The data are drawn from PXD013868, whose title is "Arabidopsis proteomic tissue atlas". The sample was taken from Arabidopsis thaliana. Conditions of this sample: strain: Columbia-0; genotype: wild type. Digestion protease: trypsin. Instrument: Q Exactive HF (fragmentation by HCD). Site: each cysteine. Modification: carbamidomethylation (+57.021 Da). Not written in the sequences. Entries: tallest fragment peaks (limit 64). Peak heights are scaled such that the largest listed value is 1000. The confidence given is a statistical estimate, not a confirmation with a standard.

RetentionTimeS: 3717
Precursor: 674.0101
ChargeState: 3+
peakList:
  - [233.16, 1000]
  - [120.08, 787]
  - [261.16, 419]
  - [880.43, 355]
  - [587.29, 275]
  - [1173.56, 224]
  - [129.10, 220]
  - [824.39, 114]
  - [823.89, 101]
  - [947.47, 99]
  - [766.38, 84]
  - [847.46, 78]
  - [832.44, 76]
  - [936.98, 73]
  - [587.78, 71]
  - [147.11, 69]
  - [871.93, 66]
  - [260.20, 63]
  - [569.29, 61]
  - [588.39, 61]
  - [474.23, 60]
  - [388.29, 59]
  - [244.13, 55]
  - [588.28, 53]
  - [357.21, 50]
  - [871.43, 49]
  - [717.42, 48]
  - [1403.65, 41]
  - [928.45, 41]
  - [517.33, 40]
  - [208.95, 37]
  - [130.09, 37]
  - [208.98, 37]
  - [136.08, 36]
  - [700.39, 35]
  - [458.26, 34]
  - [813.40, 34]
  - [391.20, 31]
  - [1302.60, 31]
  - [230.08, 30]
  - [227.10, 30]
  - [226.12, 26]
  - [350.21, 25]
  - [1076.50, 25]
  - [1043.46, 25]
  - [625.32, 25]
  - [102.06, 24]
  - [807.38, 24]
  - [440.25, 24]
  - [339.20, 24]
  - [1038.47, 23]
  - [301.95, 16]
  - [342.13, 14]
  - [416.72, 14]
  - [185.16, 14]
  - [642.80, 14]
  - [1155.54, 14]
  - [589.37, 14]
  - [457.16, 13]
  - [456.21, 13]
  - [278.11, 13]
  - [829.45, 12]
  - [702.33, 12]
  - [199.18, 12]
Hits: {"FLLDKTEPEDDEAEKLK": "very high"}
Chemical formula: C89H142N20O33 | Monoisotopic mass: 2019.0048 Da | Precursor error: +1.8 ppm | Intensity explained: 85% | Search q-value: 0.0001 | Observed mass: 2019.008 Da | Order not fixed by the main ion series: E12-A13
Assignments: immonium E (102.06); immonium F (120.08); y(1)-H2O (129.10); y(1)-NH3 (130.09); y(1) (147.11); internal-EP (227.10); a(2) (233.16); internal-DK (244.13); y(2) (260.20); b(2) (261.16); internal-PED (342.13); y(6)-H2O 2+ (350.21); internal-LDK (357.21); y(3) (388.29); y(7) 2+ (416.72); internal-PEDD (457.16); internal-LDKT (458.26); y(4) (517.33); y(15) 3+ (587.29); y(11)-H2O 2+ (642.80); y(12) 2+ (702.33); y(6) (717.42); y(13) 2+ (766.38); y(14) 2+ (823.89); y(14) 2+ M+1 (824.39); b(7)-H2O (829.45); y(7) (832.44); b(7) (847.46); y(15)-H2O 2+ (871.43); y(15) 2+ (880.43); b(16)-H2O 2+ (928.45); y(16) 2+ (936.98); y(8) (947.47); y(9) (1076.50); y(10)-H2O (1155.54); y(10) (1173.56); y(11) (1302.60); y(12) (1403.65)